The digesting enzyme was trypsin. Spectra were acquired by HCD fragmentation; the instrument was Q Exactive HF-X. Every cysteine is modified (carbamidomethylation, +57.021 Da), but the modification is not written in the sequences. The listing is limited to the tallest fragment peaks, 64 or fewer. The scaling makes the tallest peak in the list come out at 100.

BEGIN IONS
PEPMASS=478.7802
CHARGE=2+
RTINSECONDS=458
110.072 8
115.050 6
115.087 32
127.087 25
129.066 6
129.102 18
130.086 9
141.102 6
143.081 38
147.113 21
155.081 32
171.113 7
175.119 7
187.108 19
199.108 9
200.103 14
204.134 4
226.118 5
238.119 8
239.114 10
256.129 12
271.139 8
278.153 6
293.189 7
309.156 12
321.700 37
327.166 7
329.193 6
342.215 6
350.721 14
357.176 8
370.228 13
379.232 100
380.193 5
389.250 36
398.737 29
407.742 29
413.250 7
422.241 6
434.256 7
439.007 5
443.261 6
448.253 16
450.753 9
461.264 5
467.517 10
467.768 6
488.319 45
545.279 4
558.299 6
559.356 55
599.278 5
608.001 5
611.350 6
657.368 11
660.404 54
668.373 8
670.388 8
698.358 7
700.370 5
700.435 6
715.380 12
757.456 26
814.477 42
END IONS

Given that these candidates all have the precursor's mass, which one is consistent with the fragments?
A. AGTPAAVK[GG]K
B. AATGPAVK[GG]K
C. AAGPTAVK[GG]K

C (AAGPTAVK[GG]K). Counting the matched b and y ions gives 7 for A, 8 for B and 12 for C.

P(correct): 0.99
Ions assigned:
147.11: y1 +K
389.25: y2 +K[GG]
488.32: y3 +V
559.36: y4 +A
660.40: y5 +T
757.46: y6 +P
379.23: y6++
814.48: y7 +G
407.74: y7++
443.26: y8++ +A
143.08: b2 +AA
200.10: b3 +G
129.10: y1-H2O
130.09: y1-NH3
321.70: y5-H2O++
370.23: y6-H2O++
398.74: y7-H2O++
434.26: y8-H2O++
380.19: b5-H2O
115.09: a2
127.09: internal GP-CO
129.07: internal AG
155.08: internal GP
171.11: internal AV
199.11: internal PT
226.12: internal AGP
238.12: internal GPT-H2O
256.13: internal GPT
327.17: internal AGPT
342.22: internal VK[GG]
413.25: internal AVK[GG]
611.35: internal PTAVK[GG]